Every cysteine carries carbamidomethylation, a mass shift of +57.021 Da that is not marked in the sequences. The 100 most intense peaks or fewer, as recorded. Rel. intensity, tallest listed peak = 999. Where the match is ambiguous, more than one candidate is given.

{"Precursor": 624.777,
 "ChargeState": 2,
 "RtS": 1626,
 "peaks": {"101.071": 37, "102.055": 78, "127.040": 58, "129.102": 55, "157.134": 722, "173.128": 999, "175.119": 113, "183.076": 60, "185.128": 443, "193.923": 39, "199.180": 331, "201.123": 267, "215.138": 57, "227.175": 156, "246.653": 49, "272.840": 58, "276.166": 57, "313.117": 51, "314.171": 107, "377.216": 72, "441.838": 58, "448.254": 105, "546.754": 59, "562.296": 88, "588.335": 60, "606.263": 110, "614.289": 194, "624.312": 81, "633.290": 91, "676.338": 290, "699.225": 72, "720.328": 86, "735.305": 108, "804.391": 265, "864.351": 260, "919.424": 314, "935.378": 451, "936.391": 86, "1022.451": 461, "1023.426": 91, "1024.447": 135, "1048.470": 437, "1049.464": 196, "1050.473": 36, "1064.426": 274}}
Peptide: ALEAEENCGQK (very high, 99%)
Modifications: only the fixed ones; Molecular formula: C49H81N15O21S; Bond coverage: 5 of 10; Source protein: Oxygen-dependent coproporphyrinogen-III oxidase (Coprox, Q9V3D2); Organism: Drosophila melanogaster; Precursor neutral mass: 1247.539 Da
Peak annotations:
| m/z | ion |
|---|---|
| 101.071 | immonium Q |
| 102.055 | immonium E |
| 129.102 | y1-18 |
| 157.134 | a2 |
| 185.128 | b2 |
| 314.171 | b3 |
| 606.263 | y5 |
| 735.305 | y6 |
| 864.351 | y7 |
| 935.378 | y8 |
| 1064.426 | y9 |
Likely interfering peptide: SIEDQNNATTR/2 at m/z 624.79, with y1 175.119, b2 201.123, y2 276.166, y3 377.216, y5 562.296, y6 676.338, y7 804.391, y8 919.424

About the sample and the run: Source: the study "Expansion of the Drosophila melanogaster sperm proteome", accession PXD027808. Biological source: Drosophila melanogaster. Recorded for this sample: strain: w1118; material: sperm from seminal vesicles; time: 7 days old; medium: cornmeal medium. The proteins had been digested by trypsin. Data acquired on Q Exactive.